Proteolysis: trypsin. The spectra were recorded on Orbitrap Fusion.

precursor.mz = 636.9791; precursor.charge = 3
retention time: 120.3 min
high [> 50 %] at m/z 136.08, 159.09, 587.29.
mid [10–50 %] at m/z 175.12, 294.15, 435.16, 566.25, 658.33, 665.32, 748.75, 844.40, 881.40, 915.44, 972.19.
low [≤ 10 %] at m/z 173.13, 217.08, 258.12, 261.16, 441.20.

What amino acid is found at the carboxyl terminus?
Arginine [R].

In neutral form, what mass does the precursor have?
Computed: 1907.915 Da. Method: (m/z − 1.00728) × 3.

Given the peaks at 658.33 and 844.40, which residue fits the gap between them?
Gap 186.07: tryptophan (W), residue mass 186.08.

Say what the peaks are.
{"y1": 175.12, "y5": 587.29, "y5(2+)": 294.15, "y6": 658.33, "y7": 844.40, "y8": 915.44, "b5": 566.25, "b6": 665.32, "b8": 881.40, "b8(2+)": 441.20, "b4-H2O": 435.16, "internal TD": 217.08, "internal AW": 258.12, "Imm-W": 159.09}

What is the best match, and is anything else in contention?
EHDALVTDIAWAPNSNR (confidence 0.99)

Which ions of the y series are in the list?
y1, y5, y6, y7 and y8.

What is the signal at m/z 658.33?
m/z 658.33 is y6: the last 6 residues (APNSNR), charge 1+.

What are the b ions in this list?
b5, b6 and b8.

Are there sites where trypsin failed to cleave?
No missed sites.